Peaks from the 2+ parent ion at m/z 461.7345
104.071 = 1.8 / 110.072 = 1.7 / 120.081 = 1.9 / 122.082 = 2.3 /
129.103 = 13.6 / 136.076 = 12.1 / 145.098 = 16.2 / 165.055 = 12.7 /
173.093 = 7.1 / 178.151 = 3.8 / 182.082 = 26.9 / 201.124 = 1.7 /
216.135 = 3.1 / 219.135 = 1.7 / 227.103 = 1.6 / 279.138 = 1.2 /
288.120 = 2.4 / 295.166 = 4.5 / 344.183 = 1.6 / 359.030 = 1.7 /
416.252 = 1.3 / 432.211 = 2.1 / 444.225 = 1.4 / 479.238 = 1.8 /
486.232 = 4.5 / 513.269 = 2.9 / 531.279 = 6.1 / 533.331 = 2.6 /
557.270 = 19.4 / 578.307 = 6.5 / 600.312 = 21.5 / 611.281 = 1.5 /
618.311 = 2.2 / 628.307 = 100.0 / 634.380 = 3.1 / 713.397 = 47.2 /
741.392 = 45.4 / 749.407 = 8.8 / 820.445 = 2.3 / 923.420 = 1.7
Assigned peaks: 628.307 b6 | 713.397 a7 | 741.392 b7 | 182.082 y1 | 600.312 a6 | 557.270 b5 | 136.076 immonium Y | 486.232 b4 | 295.166 y2 | 611.281 b6-NH3 | 279.138 b5++
Proposed peptide: REAEAAIY
P(correct): 0.95
Modifications: none | Explained intensity: 71% | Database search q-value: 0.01 | From protein: Pyruvate kinase PKM (PKM, P14618) | Position in protein: 383-390 | Organism: Homo sapiens | Stretches of unproven order: R1-E4

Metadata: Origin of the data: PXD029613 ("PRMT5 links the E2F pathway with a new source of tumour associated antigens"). Sample organism: Homo sapiens. HLA class I complexes immunoprecipitated with W6/32 antibody, eluted with acetic acid, peptides separated on ProSwift RP-1S into two pooled fractions (even/odd), label-free, Orbitrap Fusion Lumos. Experimental condition: strain: HCT116; material: colon cancer cells. Sample preparation did not include digestion with a protease. Instrument for these spectra: Orbitrap Fusion Lumos.